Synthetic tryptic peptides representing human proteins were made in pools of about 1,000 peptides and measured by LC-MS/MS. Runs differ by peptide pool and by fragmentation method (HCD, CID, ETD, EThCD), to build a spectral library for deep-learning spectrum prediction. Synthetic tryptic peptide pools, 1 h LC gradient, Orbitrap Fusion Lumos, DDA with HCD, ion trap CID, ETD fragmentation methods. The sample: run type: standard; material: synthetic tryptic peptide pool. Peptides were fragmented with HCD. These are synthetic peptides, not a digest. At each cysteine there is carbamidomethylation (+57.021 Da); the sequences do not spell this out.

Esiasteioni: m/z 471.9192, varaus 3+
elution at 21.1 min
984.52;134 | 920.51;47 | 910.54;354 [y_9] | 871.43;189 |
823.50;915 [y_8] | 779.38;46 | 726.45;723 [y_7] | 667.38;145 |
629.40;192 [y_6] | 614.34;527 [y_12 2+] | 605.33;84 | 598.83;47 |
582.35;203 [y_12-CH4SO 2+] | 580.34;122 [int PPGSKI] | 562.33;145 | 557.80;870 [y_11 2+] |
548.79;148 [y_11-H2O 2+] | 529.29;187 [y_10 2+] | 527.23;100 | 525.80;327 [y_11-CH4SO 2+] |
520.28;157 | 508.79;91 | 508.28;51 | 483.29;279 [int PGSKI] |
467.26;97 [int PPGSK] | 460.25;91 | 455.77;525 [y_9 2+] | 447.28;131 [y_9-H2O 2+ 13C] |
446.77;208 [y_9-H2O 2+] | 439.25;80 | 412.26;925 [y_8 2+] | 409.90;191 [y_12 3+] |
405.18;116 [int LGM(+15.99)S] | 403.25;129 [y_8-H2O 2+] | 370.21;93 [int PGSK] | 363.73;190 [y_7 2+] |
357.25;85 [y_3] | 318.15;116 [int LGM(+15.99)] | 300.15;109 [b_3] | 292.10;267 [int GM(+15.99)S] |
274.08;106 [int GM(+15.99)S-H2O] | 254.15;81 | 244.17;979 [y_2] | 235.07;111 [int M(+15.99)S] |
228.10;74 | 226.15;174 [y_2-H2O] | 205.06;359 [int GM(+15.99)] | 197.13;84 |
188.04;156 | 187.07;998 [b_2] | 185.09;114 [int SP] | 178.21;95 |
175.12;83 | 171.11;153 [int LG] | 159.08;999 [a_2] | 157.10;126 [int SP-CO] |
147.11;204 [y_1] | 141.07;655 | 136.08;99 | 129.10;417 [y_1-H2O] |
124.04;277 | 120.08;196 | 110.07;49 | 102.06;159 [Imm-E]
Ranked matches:
- GELGM(+15.99)SPPGSKIPK	0.99
Modified residues: oxidation on M5; Molecular formula: C61H104N16O20S; Cleavages seen: 10 of 13; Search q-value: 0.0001; Neutral mass: 1412.736 Da; Stretches of unproven order: G1-E2, G9-K11